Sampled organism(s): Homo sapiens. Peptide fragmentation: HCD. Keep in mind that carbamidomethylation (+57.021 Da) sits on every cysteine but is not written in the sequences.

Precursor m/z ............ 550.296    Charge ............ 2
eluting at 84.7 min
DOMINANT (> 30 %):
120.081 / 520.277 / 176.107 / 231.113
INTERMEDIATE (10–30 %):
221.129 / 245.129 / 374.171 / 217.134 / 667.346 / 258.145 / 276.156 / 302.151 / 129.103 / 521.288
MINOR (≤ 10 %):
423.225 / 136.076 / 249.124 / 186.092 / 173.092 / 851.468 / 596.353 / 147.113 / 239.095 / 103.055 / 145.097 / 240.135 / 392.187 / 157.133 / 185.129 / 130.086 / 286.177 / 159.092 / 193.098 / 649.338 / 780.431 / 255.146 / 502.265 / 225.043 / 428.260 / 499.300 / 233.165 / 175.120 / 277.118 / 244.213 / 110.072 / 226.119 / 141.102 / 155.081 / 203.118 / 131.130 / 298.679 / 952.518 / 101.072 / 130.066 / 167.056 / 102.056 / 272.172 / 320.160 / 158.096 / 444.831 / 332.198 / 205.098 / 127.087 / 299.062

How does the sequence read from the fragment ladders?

The 2+ precursor at m/z 550.296 corresponds to a neutral mass of 1098.577 Da.

y-ion series, C-terminus onward, starting at 19.018 (water plus a proton):
y1 147.113: +128.095 = K
y2 276.156: +129.043 = E
y3 423.225: +147.069 = F
y4 520.277: +97.052 = P
y5 667.346: +147.069 = F
y6 780.431: +113.085 = L/I
y7 851.468: +71.037 = A
y8 952.518: +101.050 = T
Step from the last y ion to MH+: 147.07 = F

Beginning at a proton (1.007), read the b ions from the N-terminus:
b2 249.124: +248.117 = a gap that fits F + T (order open)
b3 320.160: +71.036 = A

This spectrum was matched to FTALFPFEK, which has a computed mass of 1098.575 Da. Caveat: nothing in these steps tells L from I.

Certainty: 99%
Identified fragments:
| m/z | ion |
|---|---|
| 120.081 | F immonium |
| 520.277 | y4 |
| 231.113 | b2-H2O |
| 221.129 | a2 |
| 245.129 | int. FP |
| 374.171 | int. PFE |
| 217.134 | int. FP-CO |
| 667.346 | y5 |
| 258.145 | y2-H2O |
| 276.156 | y2 |
| 302.151 | b3-H2O |
| 129.103 | y1-H2O |
| 423.225 | y3 |
| 249.124 | b2 |
| 173.092 | int. TA |
| 851.468 | y7 |
| 147.113 | y1 |
| 145.097 | int. TA-CO |
| 157.133 | int. AL-CO |
| 185.129 | int. AL |
| 130.086 | y1-NH3 |
| 286.177 | int. TAL |
| 649.338 | y5-H2O |
| 780.431 | y6 |
| 502.265 | y4-H2O |
| 277.118 | int. FE |
| 155.081 | int. TA-H2O |
| 952.518 | y8 |
| 102.056 | E immonium |
| 320.160 | b3 |
| 332.198 | int. ALF |